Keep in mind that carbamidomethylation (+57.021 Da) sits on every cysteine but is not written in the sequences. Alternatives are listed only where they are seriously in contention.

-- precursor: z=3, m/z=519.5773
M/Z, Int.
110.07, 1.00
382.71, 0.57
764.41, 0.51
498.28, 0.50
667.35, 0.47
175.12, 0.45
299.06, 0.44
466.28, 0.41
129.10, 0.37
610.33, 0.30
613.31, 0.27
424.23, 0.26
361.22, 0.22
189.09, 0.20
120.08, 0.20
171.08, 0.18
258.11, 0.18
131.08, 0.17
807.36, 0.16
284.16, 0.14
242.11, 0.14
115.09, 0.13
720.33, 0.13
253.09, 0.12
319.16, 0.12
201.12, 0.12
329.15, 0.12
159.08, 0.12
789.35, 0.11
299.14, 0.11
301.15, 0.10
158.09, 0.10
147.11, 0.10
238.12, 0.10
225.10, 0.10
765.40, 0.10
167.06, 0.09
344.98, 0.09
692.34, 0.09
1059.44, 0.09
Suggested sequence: ASFREESHDHSVR
Estimated probability: 0.99
Modifications: none
Calculated monoisotopic mass: 1555.7128 Da
Precursor error: -1.7 ppm
Intensity explained: 39%
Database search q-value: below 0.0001
Protein match: AP-1 complex subunit gamma (NCU04121, Q1K7M9)
Taxon: Neurospora crassa
Observed mass: 1555.710 Da
Matched peaks: 110.07 is immonium H; 120.08 is immonium F; 131.08 is a2; 158.09 is y1-17; 159.08 is b2; 175.12 is y1; 361.22 is y3; 498.28 is y4; 613.31 is y5; 692.34 is a6; 720.33 is b6; 789.35 is b7-18; 807.36 is b7; 1059.44 is b9

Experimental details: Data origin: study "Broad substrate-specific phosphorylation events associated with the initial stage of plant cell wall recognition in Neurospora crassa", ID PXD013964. Sample: Neurospora crassa. Sample details: strain: FGSC 2489; genotype: wild type; medium: Vogel's salts, pre-grown on 2% sucrose; treatment: D-galacturonic acid + L-rhamnose; dose: 1 mM each; time: 2 minute. The enzyme used for digestion was trypsin. Instrument: Q Exactive.